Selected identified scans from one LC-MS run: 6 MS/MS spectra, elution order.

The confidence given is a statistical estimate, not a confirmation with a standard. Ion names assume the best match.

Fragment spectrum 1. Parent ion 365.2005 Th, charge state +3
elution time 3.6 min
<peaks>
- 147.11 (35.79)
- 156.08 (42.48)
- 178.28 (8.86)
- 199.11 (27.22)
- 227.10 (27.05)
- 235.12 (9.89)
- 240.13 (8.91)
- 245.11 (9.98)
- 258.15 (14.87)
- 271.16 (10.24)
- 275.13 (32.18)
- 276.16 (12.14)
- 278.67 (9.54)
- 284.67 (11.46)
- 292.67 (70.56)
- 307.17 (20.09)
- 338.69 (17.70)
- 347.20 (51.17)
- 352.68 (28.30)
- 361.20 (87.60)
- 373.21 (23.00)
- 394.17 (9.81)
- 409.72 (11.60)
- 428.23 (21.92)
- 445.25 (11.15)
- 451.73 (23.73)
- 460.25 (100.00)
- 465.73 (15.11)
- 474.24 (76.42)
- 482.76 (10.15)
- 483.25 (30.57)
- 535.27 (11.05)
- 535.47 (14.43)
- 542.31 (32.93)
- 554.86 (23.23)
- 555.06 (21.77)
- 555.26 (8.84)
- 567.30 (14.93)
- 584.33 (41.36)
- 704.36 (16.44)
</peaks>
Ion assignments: 147.11 y1 +K, 276.16 y2 +E, 373.21 y3 +P, 428.23 b4, 584.33 b5 +R, 292.67 b5++, 361.20 b6++ +H, 409.72 b7++ +P, 474.24 b8++ +E, 258.15 y2-H2O, 567.30 b5-NH3, 704.36 b6-NH3, 352.68 b6-NH3++, 465.73 b8-NH3++, 199.11 internal PE-CO, 227.10 internal PE, 235.12 internal HP
Sequences that fit:
1. RAAERHPEK [99%]

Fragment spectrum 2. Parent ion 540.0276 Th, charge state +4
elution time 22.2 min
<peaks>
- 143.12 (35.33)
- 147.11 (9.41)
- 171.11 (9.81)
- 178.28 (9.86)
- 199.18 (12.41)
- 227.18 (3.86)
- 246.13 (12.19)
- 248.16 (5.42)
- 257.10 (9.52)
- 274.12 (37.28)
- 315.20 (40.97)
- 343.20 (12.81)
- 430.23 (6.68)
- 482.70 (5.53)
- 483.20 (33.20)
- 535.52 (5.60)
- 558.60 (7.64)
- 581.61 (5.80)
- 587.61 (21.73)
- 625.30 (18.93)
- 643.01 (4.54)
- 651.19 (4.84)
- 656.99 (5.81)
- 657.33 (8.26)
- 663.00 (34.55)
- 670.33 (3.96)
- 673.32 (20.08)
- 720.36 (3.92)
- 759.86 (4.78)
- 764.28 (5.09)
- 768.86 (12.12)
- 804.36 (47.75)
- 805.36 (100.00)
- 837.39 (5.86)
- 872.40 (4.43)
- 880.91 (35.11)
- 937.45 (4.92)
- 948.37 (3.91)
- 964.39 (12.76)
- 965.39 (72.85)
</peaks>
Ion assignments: 147.11 y1 +K, 248.16 y2 +T, 768.86 y12++, 837.39 y13++ +H, 558.60 y13+++, 880.91 y14++ +S, 587.61 y14+++, 937.45 y15++ +I, 625.30 y15+++, 663.00 y16+++ +I, 171.11 b2 +AV, 759.86 y12-H2O++, 872.40 y14-NH3++, 143.12 a2, 535.52 prec-H2O++++
Sequences that fit:
1. AVIISHEC[Carbamidomethyl]TRTQNVYHTK [90%]
Another precursor seems to contribute: IC[Carbamidomethyl]MNEDPAK/2 at m/z 539.24, with 274.12 b2, 315.20 y3, 430.23 y4, 673.32 y6, 804.36 y7, 964.39 y8

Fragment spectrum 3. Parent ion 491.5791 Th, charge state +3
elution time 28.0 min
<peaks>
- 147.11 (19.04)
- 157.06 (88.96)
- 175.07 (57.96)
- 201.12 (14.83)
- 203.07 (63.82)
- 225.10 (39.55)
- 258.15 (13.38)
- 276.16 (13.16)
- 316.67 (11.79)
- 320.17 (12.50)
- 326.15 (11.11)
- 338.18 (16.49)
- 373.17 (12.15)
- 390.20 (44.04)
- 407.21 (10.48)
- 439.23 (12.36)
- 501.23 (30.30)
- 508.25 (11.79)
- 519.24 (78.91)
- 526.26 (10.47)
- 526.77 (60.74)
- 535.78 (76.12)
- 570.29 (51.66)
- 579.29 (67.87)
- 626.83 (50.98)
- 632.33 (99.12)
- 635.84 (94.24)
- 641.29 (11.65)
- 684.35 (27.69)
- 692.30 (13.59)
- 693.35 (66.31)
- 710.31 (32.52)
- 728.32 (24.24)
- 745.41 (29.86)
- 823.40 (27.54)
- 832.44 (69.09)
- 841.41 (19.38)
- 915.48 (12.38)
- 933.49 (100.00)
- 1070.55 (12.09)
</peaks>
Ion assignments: 147.11 y1 +K, 276.16 y2 +E, 390.20 y3 +N, 519.24 y4 +E, 632.33 y5 +L, 316.67 y5++, 745.41 y6 +L, 832.44 y7 +S, 933.49 y8 +T, 1070.55 y9 +H, 535.78 y9++, 579.29 y10++ +S, 635.84 y11++ +L, 693.35 y12++ +D, 203.07 b2 +SD, 641.29 b6, 728.32 b7 +S, 841.41 b8 +L, 258.15 y2-H2O, 373.17 y3-NH3, 501.23 y4-H2O, 915.48 y8-H2O, 526.77 y9-H2O++, 570.29 y10-H2O++, 626.83 y11-H2O++, 684.35 y12-H2O++, 710.31 b7-H2O, 823.40 b8-H2O, 175.07 a2, 201.12 internal LS, 225.10 internal SH, 320.17 internal LSH-H2O, 326.15 internal SHT, 338.18 internal LSH, 439.23 internal LSHT
Sequences that fit:
1. SDLSHTSLLENEK [99%]

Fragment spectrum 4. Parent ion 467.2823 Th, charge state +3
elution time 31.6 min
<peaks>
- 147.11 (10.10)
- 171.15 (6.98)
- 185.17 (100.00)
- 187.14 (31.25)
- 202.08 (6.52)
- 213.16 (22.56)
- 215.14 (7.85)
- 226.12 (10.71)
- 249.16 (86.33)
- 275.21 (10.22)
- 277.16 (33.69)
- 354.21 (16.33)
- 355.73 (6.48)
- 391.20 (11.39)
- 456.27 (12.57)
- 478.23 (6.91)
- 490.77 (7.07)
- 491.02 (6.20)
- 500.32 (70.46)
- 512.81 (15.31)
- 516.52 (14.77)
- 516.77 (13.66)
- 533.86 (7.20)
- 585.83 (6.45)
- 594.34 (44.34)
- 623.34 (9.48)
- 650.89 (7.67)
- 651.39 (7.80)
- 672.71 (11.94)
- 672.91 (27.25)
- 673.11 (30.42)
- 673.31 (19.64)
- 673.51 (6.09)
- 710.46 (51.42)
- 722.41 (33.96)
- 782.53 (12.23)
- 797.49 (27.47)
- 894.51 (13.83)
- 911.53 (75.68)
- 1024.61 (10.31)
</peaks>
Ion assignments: 147.11 y1 +K, 275.21 y2 +K, 500.32 y4 +PQ, 710.46 y6 +PL, 355.73 y6++, 797.49 y7 +S, 911.53 y8 +N, 456.27 y8++, 1024.61 y9 +I, 512.81 y9++, 594.34 y10++ +Y, 650.89 y11++ +I, 213.16 b2 +VI, 894.51 y8-NH3, 585.83 y10-NH3++, 185.17 a2, 202.08 internal NS, 226.12 internal PQ, 249.16 internal IY-CO, 277.16 internal IY, 354.21 internal PQK, 391.20 internal YIN, 478.23 internal YINS, 651.39 y11++ iso1
Sequences that fit:
1. VIYINSPLPQKK [99%]

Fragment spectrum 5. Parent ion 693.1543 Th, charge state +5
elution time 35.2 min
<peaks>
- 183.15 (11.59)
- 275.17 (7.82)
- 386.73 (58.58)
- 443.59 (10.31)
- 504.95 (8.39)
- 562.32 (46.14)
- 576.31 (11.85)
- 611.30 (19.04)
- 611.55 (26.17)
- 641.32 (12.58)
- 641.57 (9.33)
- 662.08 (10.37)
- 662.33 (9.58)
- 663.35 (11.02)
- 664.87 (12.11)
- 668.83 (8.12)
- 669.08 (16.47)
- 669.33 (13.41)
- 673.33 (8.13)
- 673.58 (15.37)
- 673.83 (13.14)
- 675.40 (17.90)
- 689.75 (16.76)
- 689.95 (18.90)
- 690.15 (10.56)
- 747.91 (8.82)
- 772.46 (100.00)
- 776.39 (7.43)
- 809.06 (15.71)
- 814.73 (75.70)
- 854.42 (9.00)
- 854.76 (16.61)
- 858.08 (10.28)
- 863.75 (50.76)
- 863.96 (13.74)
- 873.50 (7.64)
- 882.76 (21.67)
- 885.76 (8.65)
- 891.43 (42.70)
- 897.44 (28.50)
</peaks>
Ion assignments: 275.17 y2 +QK, 562.32 y5 +STV, 675.40 y6 +I, 772.46 y7 +P, 386.73 y7++, 873.50 y8 +T, 669.33 y12++, 664.87 b11++, 443.59 b11+++, 504.95 b13+++ +PS, 863.96 b15++ +VD, 576.31 b15+++, 663.35 b17+++ +FN, 776.39 b20+++ +HSD, 814.73 b21+++ +D, 863.75 b22+++ +F, 897.44 b23+++ +T, 747.91 b13-H2O++, 689.75 prec-NH3^5, 689.95 prec-NH3^5 iso1, 690.15 prec-NH3^5 iso2
Sequences that fit:
1. TSNRRIRTLTEPSVDFNHSDDFTPISTVQK [90%]

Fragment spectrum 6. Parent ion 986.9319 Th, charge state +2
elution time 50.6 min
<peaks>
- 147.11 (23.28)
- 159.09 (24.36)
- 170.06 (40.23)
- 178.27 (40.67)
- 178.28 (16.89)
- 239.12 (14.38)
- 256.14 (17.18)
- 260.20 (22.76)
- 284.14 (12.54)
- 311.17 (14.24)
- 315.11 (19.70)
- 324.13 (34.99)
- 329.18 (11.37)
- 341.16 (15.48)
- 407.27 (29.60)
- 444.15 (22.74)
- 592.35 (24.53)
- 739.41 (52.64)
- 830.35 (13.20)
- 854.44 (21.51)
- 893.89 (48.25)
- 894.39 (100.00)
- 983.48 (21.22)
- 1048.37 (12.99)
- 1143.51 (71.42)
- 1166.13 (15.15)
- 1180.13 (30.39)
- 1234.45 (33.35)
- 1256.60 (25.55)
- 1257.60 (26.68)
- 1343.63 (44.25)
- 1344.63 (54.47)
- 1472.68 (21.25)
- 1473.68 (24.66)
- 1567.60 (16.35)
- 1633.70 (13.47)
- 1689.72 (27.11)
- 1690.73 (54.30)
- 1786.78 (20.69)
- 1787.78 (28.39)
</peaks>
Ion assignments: 147.11 y1 +K, 260.20 y2 +L, 407.27 y3 +F, 592.35 y5 +GQ, 739.41 y6 +F, 854.44 y7 +D, 983.48 y8 +E, 1143.51 y9 +C[Carbamidomethyl], 1256.60 y10 +I, 1343.63 y11 +S, 1472.68 y12 +E, 1689.72 y14 +GC[Carbamidomethyl], 1786.78 y15 +P, 893.89 y15++, 284.14 b2 +WP, 341.16 b3 +G, 830.35 b7, 1234.45 b10 +C[Carbamidomethyl]ED, 256.14 a2, 315.11 internal PGC[Carbamidomethyl], 444.15 internal PGC[Carbamidomethyl]E, 159.09 immonium W, 894.39 y15++ iso1, 1257.60 y10 iso1, 1344.63 y11 iso1, 1473.68 y12 iso1, 1690.73 y14 iso1, 1787.78 y15 iso1
Sequences that fit:
1. WPGC[Carbamidomethyl]ESIC[Carbamidomethyl]EDFGQFLK [99%]

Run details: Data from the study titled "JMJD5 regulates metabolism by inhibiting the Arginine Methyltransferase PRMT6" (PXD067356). The study covers Homo sapiens and Mus musculus. The sample: genotype: JMJD5 catalytically dead mutant. Cleaved with trypsin. Mass spectrometer Orbitrap Fusion Lumos, fragmentation HCD.